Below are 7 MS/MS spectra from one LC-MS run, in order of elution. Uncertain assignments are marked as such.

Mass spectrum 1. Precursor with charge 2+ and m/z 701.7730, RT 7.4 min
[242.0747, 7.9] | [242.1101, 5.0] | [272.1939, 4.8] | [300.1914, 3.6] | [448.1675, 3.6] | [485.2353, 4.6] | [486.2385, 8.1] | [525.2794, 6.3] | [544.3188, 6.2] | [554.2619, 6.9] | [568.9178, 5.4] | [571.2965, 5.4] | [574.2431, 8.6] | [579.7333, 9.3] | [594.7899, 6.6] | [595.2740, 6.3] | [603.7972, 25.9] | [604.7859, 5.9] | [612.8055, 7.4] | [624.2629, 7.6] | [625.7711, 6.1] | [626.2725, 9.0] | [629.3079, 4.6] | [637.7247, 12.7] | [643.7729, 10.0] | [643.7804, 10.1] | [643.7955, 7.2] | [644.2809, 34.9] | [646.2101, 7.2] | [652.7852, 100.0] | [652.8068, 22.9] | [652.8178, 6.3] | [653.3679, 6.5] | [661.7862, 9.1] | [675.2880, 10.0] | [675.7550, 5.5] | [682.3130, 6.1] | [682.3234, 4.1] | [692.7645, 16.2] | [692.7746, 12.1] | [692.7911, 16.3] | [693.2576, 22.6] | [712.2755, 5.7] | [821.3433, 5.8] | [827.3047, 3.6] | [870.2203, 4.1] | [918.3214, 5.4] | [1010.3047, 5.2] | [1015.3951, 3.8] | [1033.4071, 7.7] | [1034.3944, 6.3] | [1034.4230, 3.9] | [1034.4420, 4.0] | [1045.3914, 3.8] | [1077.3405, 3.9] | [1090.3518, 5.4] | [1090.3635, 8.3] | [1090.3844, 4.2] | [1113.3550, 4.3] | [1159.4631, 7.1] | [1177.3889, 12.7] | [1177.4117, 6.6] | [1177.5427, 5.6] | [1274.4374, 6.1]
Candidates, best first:
- KPSGDS[Phospho]QPSS[Phospho]PR 75%
- KPSGDS[Phospho]QPS[Phospho]SPR 20%
These differ only in where the modification sits.
From protein: Rho GTPase-activating protein 39 (ARHGAP39, Q9C0H5)
Protein positions: 294-305
Taxon: Homo sapiens
Peak identities (top candidate):
* 485.2353 = b5
* 525.2794 = y5-H3PO4
* 554.2619 = b6-H3PO4
* 637.7247 = y11++
* 652.7852 = p-H3PO4++
* 682.3130 = b7-H3PO4
* 692.7645 = p-H2O++
* 693.2576 = p-NH3++
* 918.3214 = y7
* 1033.4071 = b10-H3PO4
* 1090.3635 = y9
* 1113.3550 = b10-H2O
* 1177.3889 = y10
* 1274.4374 = y11

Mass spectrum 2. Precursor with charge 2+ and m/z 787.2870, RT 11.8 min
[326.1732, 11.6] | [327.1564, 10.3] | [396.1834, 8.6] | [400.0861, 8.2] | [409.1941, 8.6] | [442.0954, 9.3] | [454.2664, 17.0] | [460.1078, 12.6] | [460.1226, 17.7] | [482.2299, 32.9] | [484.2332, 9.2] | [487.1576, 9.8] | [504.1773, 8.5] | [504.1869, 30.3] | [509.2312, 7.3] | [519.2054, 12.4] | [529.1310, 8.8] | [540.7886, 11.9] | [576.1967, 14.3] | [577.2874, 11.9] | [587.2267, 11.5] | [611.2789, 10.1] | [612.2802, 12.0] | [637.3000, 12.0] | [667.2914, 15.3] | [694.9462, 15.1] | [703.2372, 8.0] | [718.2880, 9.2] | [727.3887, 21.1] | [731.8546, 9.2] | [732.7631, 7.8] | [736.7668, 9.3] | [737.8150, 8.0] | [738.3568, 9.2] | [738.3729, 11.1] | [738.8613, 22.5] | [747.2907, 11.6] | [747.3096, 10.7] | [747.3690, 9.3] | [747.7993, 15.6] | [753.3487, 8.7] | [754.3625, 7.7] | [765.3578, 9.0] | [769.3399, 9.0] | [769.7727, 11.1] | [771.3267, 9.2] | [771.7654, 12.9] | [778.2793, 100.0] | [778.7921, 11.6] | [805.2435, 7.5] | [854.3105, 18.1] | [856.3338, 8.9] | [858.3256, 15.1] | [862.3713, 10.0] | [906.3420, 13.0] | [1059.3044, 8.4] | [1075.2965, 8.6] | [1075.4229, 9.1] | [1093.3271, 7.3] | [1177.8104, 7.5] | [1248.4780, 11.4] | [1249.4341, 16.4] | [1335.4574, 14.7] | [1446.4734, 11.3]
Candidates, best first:
- THSGVEY[Phospho]SEY[Phospho]NK 98%
Calculated monoisotopic mass: 1572.5535 Da
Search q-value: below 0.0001
From protein: Zinc finger protein 1 homolog (ZFP1, Q6P2D0)
Protein positions: 149-160
Taxon: Homo sapiens
Order not fixed by the main ion series: S3-E6, S8-E9, Y10-K12
Peak identities:
* 487.1576 = y3-NH3
* 504.1869 = y3
* 611.2789 = b6
* 703.2372 = y5-NH3
* 736.7668 = y11++
* 778.2793 = p-H2O++
* 854.3105 = b7
* 1335.4574 = y10

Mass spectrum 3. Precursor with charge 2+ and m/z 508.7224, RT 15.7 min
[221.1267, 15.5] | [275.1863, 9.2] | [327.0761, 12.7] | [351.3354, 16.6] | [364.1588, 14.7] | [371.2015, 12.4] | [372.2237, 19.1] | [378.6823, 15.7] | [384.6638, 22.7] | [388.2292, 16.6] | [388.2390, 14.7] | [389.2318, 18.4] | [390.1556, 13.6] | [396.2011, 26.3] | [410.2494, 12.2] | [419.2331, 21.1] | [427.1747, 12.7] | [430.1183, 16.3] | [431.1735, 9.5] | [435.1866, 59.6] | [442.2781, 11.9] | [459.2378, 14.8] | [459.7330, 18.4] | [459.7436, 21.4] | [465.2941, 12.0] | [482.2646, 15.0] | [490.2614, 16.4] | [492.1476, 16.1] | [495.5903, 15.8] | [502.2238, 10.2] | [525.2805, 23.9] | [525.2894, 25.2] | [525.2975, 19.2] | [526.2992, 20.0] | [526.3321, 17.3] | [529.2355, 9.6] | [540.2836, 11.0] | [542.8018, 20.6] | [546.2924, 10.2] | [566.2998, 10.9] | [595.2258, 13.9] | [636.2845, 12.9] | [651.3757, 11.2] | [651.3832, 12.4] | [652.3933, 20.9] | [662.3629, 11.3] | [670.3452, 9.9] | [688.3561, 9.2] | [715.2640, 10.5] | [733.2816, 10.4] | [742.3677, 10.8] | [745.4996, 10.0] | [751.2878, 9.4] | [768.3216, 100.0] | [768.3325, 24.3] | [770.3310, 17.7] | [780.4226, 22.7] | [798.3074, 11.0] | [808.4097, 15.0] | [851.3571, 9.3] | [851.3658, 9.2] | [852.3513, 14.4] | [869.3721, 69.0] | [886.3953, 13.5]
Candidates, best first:
- FTY[Phospho]HNVR 99%
Calculated monoisotopic mass: 1015.4277 Da
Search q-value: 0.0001
From protein: Protein phosphatase Slingshot homolog 3 (SSH3, Q8TE77)
Protein positions: 373-379
Taxon: Homo sapiens
Order not fixed by the main ion series: N5-R7
Peak identities:
* 221.1267 = a2
* 371.2015 = y3-NH3
* 384.6638 = y5++
* 388.2292 = y3
* 435.1866 = y6++
* 459.7330 = p-H3PO4++
* 492.1476 = b3
* 525.2894 = y4
* 751.2878 = y5-NH3
* 768.3216 = y5
* 851.3571 = y6-H2O
* 852.3513 = y6-NH3
* 869.3721 = y6

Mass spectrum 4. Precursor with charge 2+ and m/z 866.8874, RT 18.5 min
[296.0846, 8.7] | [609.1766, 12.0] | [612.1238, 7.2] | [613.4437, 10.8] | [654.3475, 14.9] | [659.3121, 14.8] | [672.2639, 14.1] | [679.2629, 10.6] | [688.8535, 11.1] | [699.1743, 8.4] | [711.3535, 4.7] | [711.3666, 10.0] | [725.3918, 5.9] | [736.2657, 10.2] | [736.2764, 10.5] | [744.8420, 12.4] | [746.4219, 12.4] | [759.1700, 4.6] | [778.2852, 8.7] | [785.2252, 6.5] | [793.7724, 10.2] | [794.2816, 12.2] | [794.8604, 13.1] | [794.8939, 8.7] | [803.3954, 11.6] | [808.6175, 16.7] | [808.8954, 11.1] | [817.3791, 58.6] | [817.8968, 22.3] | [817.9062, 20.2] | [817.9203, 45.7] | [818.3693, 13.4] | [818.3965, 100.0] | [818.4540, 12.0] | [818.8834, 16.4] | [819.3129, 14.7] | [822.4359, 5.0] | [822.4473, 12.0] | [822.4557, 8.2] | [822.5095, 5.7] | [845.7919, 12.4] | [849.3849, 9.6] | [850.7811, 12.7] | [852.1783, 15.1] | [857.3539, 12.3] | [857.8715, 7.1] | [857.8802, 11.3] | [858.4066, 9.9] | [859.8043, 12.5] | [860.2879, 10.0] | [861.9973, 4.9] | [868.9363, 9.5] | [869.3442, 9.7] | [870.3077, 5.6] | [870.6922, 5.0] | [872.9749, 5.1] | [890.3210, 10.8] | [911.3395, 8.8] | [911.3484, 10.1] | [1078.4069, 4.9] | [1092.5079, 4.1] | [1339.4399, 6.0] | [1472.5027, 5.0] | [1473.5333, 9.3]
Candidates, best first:
- NS[Phospho]IFHDIDGSVTGYK 90%
Calculated monoisotopic mass: 1731.7505 Da
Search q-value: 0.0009
From protein: Cell surface hyaluronidase CEMIP2 (CEMIP2, Q9UHN6)
Protein positions: 947-961
Taxon: Homo sapiens
Order not fixed by the main ion series: N1-H5, I7-D8, S10-K15
Peak identities:
* 654.3475 = y6
* 679.2629 = b5
* 711.3666 = y7
* 744.8420 = b14-H3PO4++
* 794.2816 = b6
* 817.8968 = p-H3PO4++
* 857.8802 = p-H2O++

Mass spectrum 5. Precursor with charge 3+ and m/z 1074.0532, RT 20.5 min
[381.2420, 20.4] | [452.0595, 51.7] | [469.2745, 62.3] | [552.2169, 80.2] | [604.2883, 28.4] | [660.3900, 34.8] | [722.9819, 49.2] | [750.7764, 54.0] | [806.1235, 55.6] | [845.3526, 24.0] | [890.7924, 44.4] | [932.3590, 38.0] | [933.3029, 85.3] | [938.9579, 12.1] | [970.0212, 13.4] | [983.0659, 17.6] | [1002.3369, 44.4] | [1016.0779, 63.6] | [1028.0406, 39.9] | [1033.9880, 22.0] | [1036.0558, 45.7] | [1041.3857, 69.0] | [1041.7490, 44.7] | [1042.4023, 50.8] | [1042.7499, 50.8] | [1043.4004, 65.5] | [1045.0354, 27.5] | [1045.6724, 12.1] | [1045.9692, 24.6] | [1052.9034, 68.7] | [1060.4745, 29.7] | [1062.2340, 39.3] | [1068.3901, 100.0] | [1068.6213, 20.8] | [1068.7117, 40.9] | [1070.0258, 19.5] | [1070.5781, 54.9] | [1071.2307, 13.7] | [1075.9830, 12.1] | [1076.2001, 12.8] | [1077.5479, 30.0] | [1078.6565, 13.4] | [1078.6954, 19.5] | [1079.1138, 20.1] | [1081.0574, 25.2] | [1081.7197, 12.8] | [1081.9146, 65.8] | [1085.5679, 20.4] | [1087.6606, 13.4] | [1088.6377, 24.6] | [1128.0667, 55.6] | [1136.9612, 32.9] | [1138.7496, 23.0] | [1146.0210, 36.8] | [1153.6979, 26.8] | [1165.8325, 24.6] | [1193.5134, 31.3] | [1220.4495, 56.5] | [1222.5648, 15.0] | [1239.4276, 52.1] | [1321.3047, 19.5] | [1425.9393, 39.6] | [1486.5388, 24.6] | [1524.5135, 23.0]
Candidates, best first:
- HNQGDS[Phospho]DDDVEETHPMDGNDSDY[Phospho]DPKK 50%
Peak identities:
* 469.2745 = y4-H2O
* 552.2169 = b5
* 845.3526 = y6
* 932.3590 = y7
* 1041.3857 = p-H3PO4+++
* 1068.3901 = p-NH3+++

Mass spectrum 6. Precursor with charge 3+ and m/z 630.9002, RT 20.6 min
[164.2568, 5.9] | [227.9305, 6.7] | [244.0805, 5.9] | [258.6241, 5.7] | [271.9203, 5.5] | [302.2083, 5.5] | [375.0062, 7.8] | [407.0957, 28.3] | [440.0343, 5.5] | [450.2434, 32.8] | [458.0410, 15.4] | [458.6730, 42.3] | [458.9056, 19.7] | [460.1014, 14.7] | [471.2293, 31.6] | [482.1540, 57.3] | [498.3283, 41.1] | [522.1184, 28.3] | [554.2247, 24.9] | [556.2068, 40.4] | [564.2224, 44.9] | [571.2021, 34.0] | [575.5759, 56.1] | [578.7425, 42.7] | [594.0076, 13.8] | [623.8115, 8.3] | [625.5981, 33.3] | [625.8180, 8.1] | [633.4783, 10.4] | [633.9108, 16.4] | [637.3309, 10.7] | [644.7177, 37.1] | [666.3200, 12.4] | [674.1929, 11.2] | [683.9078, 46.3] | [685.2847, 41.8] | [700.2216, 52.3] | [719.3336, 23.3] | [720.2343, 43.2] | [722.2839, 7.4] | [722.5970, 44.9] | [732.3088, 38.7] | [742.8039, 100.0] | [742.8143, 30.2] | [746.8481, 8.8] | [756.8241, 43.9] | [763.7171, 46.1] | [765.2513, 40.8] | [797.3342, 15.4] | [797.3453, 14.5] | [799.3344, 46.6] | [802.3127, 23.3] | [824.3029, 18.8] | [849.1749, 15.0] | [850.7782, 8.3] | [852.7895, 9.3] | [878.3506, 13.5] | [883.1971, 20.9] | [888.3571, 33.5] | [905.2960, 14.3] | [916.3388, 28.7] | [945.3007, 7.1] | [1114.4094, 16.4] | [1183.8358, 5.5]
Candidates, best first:
- Y[Phospho]YDSRPGGYGY[Phospho]GYGR 25%
- YY[Phospho]DSRPGGYGY[Phospho]GYGR 15%
- YY[Phospho]DSRPGGY[Phospho]GYGYGR 15%
- Y[Phospho]YDSRPGGY[Phospho]GYGYGR 15%
These differ only in where the modification sits.
Peak identities (top candidate):
* 407.0957 = b2
* 522.1184 = b3
* 685.2847 = y12++
* 720.2343 = b11++
* 742.8039 = y13++
* 765.2513 = b5

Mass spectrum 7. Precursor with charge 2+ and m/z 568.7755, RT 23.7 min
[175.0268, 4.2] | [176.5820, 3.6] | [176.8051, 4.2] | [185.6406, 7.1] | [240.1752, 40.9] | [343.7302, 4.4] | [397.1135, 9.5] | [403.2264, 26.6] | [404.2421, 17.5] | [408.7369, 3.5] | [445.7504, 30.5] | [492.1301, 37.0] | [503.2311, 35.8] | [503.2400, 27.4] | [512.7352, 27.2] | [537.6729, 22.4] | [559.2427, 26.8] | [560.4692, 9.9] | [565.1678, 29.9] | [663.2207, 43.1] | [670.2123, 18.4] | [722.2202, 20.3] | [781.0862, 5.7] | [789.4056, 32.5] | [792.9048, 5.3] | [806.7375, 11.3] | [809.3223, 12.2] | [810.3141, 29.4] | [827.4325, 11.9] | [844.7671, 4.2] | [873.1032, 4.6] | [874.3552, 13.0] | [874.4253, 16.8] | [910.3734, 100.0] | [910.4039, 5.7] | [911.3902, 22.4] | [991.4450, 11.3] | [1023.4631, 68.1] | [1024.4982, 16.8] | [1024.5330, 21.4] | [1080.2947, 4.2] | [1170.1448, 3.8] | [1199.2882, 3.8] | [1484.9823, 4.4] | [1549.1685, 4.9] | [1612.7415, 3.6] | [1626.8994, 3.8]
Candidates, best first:
- ILTYY[Phospho]GAQK 80%
- ILTY[Phospho]YGAQK 15%
These differ only in where the modification sits.
From protein: Helicase SRCAP (SRCAP, Q6ZRS2)
Protein positions: 695-703
Taxon: Homo sapiens
Peak identities (top candidate):
* 403.2264 = y4
* 503.2311 = y8-H2O++
* 565.1678 = internal TYY[Phospho]G
* 809.3223 = y6
* 910.3734 = y7
* 1023.4631 = y8

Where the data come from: The sample originates from Homo sapiens. Experimental condition: strain: HEK293T; material: cell lysate; extract: TiO2 phosphopeptide enrichment. Protease: trypsin.